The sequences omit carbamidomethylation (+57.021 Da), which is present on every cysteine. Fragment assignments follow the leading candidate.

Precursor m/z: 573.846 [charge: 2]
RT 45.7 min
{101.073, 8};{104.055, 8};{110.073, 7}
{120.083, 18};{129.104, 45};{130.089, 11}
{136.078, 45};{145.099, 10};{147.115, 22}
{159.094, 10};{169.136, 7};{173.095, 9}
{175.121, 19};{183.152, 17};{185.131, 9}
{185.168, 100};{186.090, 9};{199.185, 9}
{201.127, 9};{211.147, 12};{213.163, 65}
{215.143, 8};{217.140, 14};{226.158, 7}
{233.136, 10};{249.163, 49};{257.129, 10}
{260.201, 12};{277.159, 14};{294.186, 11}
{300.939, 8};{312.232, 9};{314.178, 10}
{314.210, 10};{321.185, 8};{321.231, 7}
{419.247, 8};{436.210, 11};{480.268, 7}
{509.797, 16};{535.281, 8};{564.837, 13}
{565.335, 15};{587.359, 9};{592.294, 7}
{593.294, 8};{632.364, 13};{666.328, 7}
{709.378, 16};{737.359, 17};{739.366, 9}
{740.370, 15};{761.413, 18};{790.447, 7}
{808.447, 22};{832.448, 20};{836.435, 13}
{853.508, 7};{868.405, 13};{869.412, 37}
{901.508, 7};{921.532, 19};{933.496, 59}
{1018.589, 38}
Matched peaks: 147.115 is y(1), 294.186 is y(2), 480.268 is y(3), 709.378 is y(5), 808.447 is y(6), 921.532 is y(7), 1018.589 is y(8), 509.797 is y(8)²⁺, 226.158 is b(2), 853.508 is b(7), 129.104 is y(1)-H2O, 130.089 is y(1)-NH3, 277.159 is y(2)-NH3, 321.231 is b(3)-H2O, 211.147 is b(4)-NH3²⁺, 564.837 is precursor-H2O²⁺, 565.335 is precursor-NH3²⁺, 314.210 is internal-IVT, 101.073 is Imm-Q, 120.083 is Imm-F, 159.094 is Imm-W
Proposed peptides:
1. KPIVTQWFK	high, 99%
Calculated monoisotopic mass: 1145.6597 Da; Matched intensity: 31%; Backbone bonds with an ion: 7 of 8; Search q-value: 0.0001

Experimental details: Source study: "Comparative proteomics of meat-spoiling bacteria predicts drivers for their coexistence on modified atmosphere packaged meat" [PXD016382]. Sample details: material: bacterial cells; medium: meat simulation medium; time: exponential growth phase. The digesting enzyme was trypsin. MS/MS on Q Exactive HF-X, fragmentation by HCD.